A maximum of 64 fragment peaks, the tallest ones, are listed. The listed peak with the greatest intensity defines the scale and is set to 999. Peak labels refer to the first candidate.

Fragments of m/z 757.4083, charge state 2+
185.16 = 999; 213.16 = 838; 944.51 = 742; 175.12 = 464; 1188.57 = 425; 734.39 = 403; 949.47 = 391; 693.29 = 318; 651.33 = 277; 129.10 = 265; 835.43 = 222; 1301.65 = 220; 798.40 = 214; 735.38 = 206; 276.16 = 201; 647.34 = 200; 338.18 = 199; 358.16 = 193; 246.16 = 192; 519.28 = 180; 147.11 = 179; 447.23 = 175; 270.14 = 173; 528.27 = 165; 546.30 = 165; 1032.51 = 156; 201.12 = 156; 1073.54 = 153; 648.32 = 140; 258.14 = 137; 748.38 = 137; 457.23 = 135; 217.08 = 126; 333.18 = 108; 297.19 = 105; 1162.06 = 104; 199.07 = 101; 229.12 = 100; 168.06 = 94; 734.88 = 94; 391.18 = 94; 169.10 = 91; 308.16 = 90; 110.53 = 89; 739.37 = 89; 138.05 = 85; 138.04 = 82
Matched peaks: y1 +K = 147.11 | y2 +E = 276.16 | y3 +N[Deamidated] = 391.18 | y4 +K = 519.28 | y5 +E = 648.32 | y8 +PAK = 944.51 | y9 +E = 1073.54 | y10 +D = 1188.57 | y11 +I = 1301.65 | y11^2 = 651.33 | b2 +LV = 213.16 | y1-H2O = 129.10 | y2-H2O = 258.14 | y9-H2O^2 = 528.27 | a2 = 185.16 | int(PA) = 169.10 | int(ID-CO) = 201.12 | int(ID) = 229.12 | int(PAK) = 297.19 | int(IDE) = 358.16 | int(VIDE) = 457.23
Proposed peptides: {"LVIDEPAKEKN[Deamidated]EK": "99%"}
Molecular formula: C66H112N16O24; Monoisotopic mass: 1512.8035 Da; Cleavages seen: 9 of 12; Protein's organism: Mus musculus; Neutral mass: 1512.802 Da; Order not fixed by the main ion series: L1-V2, P6-K8

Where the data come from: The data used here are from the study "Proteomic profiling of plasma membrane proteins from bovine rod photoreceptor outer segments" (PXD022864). The study's record names Bos taurus and Mus musculus. Recorded for this sample: material: retina serial section; section number: 6. Protein digestion was performed with trypsin. Instrument: Q Exactive HF, HCD.